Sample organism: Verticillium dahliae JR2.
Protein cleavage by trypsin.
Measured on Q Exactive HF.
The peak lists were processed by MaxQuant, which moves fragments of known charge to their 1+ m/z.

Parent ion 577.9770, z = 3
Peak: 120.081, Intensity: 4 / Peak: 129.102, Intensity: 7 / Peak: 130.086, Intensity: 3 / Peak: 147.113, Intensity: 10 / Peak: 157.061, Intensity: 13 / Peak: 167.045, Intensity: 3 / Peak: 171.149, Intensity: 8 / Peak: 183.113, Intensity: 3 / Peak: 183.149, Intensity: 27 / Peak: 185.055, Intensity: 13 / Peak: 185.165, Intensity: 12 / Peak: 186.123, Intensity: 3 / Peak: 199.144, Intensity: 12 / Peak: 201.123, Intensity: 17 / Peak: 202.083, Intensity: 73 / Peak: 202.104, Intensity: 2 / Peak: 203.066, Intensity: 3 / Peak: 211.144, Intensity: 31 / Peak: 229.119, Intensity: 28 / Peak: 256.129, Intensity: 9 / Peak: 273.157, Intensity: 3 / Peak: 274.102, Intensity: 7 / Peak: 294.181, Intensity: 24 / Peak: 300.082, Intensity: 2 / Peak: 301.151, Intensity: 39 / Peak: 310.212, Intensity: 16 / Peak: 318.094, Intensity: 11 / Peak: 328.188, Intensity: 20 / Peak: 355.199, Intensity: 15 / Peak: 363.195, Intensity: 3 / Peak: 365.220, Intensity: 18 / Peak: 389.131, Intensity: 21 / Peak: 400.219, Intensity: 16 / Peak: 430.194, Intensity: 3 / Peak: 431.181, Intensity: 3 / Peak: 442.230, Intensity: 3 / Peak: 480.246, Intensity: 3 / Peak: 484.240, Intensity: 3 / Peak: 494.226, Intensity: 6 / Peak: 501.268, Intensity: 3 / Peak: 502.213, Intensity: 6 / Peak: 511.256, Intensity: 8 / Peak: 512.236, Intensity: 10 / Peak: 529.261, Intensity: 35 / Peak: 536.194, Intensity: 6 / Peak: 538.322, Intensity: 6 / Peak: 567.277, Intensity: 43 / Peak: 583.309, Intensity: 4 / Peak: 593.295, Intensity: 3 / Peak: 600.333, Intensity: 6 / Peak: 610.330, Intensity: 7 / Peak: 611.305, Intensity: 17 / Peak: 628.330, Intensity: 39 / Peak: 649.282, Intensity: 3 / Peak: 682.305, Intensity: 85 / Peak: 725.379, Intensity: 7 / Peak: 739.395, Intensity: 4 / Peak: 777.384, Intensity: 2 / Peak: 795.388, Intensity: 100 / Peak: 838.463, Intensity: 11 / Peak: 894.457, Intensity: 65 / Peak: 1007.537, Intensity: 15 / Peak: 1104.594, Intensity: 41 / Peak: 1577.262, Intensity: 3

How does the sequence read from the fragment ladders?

The neutral mass of the precursor (m/z 577.9770, 3+) is 1730.909 Da.

y ions read from the C-terminal end; the starting point is water plus a proton (19.018):
y1 147.113: +128.095 = K
y2 294.181: +147.068 = F
y3 365.220: +71.039 = A
y4 480.246: +115.026 = D
y5 567.277: +87.031 = S
y6 682.305: +115.028 = D
y7 795.388: +113.083 = L/I
y8 894.457: +99.069 = V
y9 1007.537: +113.080 = L/I
y10 1104.594: +97.057 = P
The last y ion falls 627.32 short of MH+, which corresponds to a stretch of undetermined residues

b ladder, starting at 1.007 for a proton, read from the N-terminus:
b2 202.083: +201.076 = maybe N + S; order not shown
b3 301.151: +99.068 = V
b4 400.219: +99.068 = V
b5 529.261: +129.042 = E
b6 628.330: +99.069 = V
b7 725.379: +97.049 = P
b8 838.463: +113.084 = L/I

Combined: <201.076>VVEVPLVLDSDAFK. These steps give only the mass of each gap. Mass does not tell L from I, so L stands for either.

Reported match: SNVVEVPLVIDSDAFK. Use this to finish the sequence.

The gap of 201.076 is SN, calculated 201.075.
The whole peptide comes to 1730.909 Da, against 1730.909 measured.

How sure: 99%
Assignments:
- 120.081: immonium F
- 129.102: y1-H2O
- 130.086: y1-NH3
- 147.113: y1
- 171.149: internal VV-CO
- 183.113: y3 2+
- 183.149: internal PL-CO
- 185.055: b2-NH3
- 199.144: internal VV
- 201.123: internal VE-CO
- 202.083: b2
- 203.066: internal DS
- 211.144: internal PL
- 229.119: internal VE
- 273.157: a3
- 274.102: internal SDA
- 294.181: y2
- 300.082: internal DSD-H2O
- 301.151: b3
- 310.212: internal VPL
- 318.094: internal DSD
- 328.188: internal VVE
- 365.220: y3
- 389.131: internal DSDA
- 400.219: b4
- 431.181: internal IDSD
- 442.230: internal NVVE
- 480.246: y4
- 501.268: a5
- 511.256: b5-H2O
- 512.236: b5-NH3
- 529.261: b5
- 538.322: internal PLVID
- 567.277: y5
- 600.333: a6
- 611.305: b6-NH3
- 628.330: b6
- 682.305: y6
- 725.379: b7
- 777.384: y7-H2O
- 795.388: y7
- 838.463: b8
- 894.457: y8
- 1007.537: y9
- 1104.594: y10